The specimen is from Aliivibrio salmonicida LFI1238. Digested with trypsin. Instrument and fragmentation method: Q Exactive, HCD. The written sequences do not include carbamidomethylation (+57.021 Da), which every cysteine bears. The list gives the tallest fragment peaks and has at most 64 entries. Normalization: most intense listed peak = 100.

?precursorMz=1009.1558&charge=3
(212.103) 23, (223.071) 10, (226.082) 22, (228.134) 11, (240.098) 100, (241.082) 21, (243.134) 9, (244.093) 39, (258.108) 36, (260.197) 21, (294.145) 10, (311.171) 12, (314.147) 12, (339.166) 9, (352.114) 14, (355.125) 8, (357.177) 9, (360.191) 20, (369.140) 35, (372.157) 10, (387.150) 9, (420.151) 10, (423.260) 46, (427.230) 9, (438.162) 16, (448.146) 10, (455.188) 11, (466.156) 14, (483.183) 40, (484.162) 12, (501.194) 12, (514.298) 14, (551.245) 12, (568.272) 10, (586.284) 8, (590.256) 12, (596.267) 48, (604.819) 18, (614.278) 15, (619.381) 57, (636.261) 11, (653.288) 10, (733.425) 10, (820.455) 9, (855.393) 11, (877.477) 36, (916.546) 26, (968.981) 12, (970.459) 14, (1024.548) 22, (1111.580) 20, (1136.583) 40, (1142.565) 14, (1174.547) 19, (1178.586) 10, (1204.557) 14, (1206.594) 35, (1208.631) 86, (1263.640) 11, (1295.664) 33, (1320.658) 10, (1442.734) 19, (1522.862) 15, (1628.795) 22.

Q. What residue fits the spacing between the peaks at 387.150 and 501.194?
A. A difference of 114.044 is observed; it matches asparagine (N), residue mass 114.043.

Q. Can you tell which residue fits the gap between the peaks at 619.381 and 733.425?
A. The gap is 114.044, which matches asparagine (N), residue mass 114.043.

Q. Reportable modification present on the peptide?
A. No, none to report.

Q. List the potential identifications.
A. EQENIGAGQLNDKGEFSPSFGSNPVYLK
Probability: 99%
Alternative assignments: none

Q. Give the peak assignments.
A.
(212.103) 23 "internal NP", (223.071) 10 "?", (226.082) 22 "internal EN-H2O", (228.134) 11 "internal NI", (240.098) 100 "b2-H2O", (241.082) 21 "b2-NH3", (243.134) 9 "?", (244.093) 39 "internal EN", (258.108) 36 "b2", (260.197) 21 "y2", (294.145) 10 "?", (311.171) 12 "internal NPV", (314.147) 12 "internal GAGQ", (339.166) 9 "internal ENI-H2O", (352.114) 14 "?", (355.125) 8 "?", (357.177) 9 "internal ENI", (360.191) 20 "internal PVY", (369.140) 35 "b3-H2O", (372.157) 10 "?", (387.150) 9 "b3", (420.151) 10 "?", (423.260) 46 "y3", (427.230) 9 "?", (438.162) 16 "?", (448.146) 10 "?", (455.188) 11 "?", (466.156) 14 "?", (483.183) 40 "b4-H2O", (484.162) 12 "b4-NH3", (501.194) 12 "b4", (514.298) 14 "?", (551.245) 12 "?", (568.272) 10 "?", (586.284) 8 "a5", (590.256) 12 "internal PSFGSN", (596.267) 48 "b5-H2O", (604.819) 18 "y11++", (614.278) 15 "b5", (619.381) 57 "y5", (636.261) 11 "?", (653.288) 10 "b6-H2O", (733.425) 10 "y6", (820.455) 9 "y7", (855.393) 11 "?", (877.477) 36 "y8", (916.546) 26 "?", (968.981) 12 "?", (970.459) 14 "?", (1024.548) 22 "y9", (1111.580) 20 "y10", (1136.583) 40 "?", (1142.565) 14 "y21++", (1174.547) 19 "?", (1178.586) 10 "?", (1204.557) 14 "?", (1206.594) 35 "y23++", (1208.631) 86 "y11", (1263.640) 11 "?", (1295.664) 33 "y12", (1320.658) 10 "?", (1442.734) 19 "y13", (1522.862) 15 "?", (1628.795) 22 "y15".

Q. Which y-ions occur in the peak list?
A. y2, y3, y5, y6, y7, y8, y9, y10, y11, y12, y13, y15, y21 and y23.

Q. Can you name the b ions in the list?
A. b2, b3, b4 and b5.

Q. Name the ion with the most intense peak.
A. Peak m/z 240.098 -> b2-H2O: the first 2 residues (EQ), charge 1+ after loss of water.

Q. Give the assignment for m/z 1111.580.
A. The annotation at m/z 1111.580 is y10, which stands for the last 10 residues (SFGSNPVYLK), charge 1+.